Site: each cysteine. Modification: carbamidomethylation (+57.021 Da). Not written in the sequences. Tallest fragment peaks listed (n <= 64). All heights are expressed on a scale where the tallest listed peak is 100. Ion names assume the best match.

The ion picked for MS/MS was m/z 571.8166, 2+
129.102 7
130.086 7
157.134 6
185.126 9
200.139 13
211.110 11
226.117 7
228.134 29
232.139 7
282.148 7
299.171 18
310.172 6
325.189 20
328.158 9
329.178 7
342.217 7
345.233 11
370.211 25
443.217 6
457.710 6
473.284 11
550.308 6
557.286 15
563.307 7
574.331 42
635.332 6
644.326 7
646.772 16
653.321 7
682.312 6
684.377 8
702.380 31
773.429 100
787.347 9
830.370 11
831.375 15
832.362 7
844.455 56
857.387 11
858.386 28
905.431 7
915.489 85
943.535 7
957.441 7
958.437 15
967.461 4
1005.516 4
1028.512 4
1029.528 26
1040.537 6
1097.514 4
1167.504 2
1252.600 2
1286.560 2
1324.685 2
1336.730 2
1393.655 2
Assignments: 200.139 -> a2; 211.110 -> b2-NH3; 228.134 -> b2; 232.139 -> y2; 282.148 -> b3-NH3; 299.171 -> b3; 370.211 -> b4; 473.284 -> y4; 563.307 -> parent-NH3^2; 574.331 -> y5; 653.321 -> b7-NH3; 684.377 -> y6-H2O; 702.380 -> y6; 773.429 -> y7; 844.455 -> y8; 915.489 -> y9; 1029.528 -> y10
Best hit: LNAAAQTQLGR (confidence 99%)
Chemical formula: C47H83N17O16 | Backbone bonds with an ion: 8 of 10 | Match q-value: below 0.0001 | Order taken from the database: Q8-L9, G10-R11

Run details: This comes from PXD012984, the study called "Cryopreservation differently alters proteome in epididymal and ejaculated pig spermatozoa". Material from Sus scrofa domesticus was analysed. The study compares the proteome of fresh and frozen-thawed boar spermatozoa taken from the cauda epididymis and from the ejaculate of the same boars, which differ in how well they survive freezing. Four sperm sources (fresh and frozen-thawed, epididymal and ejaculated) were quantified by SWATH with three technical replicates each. Cleaved with trypsin. Recorded on TripleTOF 5600.